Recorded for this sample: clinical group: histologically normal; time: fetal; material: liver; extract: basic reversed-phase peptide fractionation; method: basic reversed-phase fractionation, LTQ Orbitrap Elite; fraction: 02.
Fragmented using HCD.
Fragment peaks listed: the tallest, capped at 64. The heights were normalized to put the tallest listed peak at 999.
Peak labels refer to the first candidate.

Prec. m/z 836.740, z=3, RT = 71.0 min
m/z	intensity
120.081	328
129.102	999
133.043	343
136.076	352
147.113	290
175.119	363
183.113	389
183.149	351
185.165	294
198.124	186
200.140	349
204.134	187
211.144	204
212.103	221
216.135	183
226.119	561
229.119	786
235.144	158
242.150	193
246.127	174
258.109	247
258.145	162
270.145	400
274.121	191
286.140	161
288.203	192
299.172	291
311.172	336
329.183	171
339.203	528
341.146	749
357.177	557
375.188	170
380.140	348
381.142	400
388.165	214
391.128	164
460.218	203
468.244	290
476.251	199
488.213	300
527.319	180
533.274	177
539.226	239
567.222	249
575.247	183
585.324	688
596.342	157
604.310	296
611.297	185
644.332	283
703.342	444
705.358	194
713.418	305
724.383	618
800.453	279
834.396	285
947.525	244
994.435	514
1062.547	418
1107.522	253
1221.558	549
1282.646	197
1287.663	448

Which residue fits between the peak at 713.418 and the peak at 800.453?
With a residue mass of 87.032, serine (S) matches the gap of 87.035.

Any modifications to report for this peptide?
Yes. To be listed: carbamidomethylation on C9.

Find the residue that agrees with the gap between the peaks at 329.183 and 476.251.
Observed difference: 147.068. Matching residue: phenylalanine (F). Residue mass: 147.068.

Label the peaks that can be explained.
  375.188 y3
  585.324 y5
  713.418 y6
  800.453 y7
  947.525 y8
  1062.547 y9
  1287.663 y11
  644.332 y11^2
  200.140 b2
  329.183 b3
  476.251 b4
  533.274 b5
  604.310 b6
  705.358 b7
  834.396 b8
  994.435 b9
  1107.522 b10
  1221.558 b11
  229.119 y2-H2O
  357.177 y3-H2O
  183.113 b2-NH3
  311.172 b3-H2O
  339.203 int(PIQ)
  341.146 int(PQD)
  388.165 int(C[+57.0215]IN)
  391.128 int(TEC[+57.0215])
  468.244 int(PIQE)
  488.213 int(PQDF)
  575.247 int(PQDFS)
  703.342 int(PQDFSK)
  120.081 F immonium
  133.043 C(cam) immonium

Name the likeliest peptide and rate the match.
{"AKEFGATEC[+57.0215]INPQDFSKPIQEV": 0.99}

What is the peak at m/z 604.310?
The ion observed at m/z 604.310 is b6. It represents the first 6 residues (AKEFGA), charge 1+.